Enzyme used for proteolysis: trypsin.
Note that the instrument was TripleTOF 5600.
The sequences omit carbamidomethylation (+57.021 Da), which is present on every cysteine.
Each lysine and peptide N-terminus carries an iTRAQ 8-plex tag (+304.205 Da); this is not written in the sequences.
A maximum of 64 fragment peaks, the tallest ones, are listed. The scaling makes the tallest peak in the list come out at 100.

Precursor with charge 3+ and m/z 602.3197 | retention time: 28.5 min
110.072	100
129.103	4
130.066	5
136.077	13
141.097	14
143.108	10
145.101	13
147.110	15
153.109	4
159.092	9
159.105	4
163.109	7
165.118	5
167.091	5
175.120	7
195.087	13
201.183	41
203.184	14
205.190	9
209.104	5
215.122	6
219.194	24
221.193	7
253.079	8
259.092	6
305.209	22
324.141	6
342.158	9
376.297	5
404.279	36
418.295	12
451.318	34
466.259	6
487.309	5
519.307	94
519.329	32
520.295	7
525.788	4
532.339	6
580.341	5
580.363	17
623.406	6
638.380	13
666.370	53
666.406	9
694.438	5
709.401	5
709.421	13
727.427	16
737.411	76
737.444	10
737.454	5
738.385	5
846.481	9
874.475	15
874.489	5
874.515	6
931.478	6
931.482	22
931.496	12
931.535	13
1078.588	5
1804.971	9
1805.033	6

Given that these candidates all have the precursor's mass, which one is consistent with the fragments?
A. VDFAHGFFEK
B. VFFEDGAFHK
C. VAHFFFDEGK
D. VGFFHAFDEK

Choice A, VDFAHGFFEK.

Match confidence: 99%
Explained peaks:
- 451.318: y1+ +K
- 580.363: y2+ +E
- 727.427: y3+ +F
- 874.489: y4+ +F
- 931.535: y5+ +G
- 404.279: b1+ +V
- 519.307: b2+ +D
- 666.370: b3+ +F
- 737.411: b4+ +A
- 874.475: b5+ +H
- 931.496: b6+ +G
- 466.259: b6++
- 709.421: y3-H2O+
- 525.788: y6-H2O++
- 638.380: a3+
- 846.481: a5+
- 1804.971: precursor+
- 167.091: int. HG-CO
- 195.087: int. HG
- 209.104: int. AH
- 342.158: int. HGF
- 110.072: imm(H)